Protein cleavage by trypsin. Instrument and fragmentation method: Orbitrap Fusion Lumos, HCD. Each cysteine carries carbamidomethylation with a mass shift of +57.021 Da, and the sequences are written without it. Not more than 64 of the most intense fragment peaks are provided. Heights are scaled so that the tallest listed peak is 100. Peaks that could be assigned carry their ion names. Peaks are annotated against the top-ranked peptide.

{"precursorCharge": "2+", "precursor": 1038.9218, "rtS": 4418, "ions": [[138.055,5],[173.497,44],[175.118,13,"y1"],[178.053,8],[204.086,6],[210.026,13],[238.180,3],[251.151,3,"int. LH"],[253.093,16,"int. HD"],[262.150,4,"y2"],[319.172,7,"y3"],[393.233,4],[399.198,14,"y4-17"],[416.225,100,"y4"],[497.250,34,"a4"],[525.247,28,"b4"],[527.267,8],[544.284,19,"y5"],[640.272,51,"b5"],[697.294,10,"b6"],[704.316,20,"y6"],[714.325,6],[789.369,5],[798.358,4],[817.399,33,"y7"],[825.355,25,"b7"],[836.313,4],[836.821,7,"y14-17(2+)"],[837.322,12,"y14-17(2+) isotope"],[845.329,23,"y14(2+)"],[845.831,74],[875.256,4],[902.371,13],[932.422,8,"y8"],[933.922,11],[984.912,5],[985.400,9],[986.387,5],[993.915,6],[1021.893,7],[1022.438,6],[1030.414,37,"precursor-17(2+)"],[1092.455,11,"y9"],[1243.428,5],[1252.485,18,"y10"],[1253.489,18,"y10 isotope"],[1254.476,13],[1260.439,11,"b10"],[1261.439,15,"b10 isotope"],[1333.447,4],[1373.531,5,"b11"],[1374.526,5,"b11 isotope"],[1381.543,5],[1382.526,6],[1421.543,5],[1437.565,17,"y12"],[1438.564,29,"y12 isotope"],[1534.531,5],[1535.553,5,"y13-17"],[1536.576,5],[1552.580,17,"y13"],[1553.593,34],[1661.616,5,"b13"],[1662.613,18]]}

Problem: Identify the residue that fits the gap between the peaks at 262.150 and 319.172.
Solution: The interval measures 57.022 and matches glycine (G), residue mass 57.021.

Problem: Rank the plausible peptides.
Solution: (-17.03)-QYLHDGQCCDLCQPGSR
P(correct): 99%
Runners-up: none

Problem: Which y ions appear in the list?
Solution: y1, y2, y3, y4, y5, y6, y7, y8, y9, y10, y12, y13 and y14.

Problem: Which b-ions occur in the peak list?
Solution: b4, b5, b6, b7, b10, b11 and b13.

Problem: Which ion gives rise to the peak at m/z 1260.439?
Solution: For m/z 1260.439, the assignment is b10: the first 10 residues (QYLHDGQCCD), charge 1+.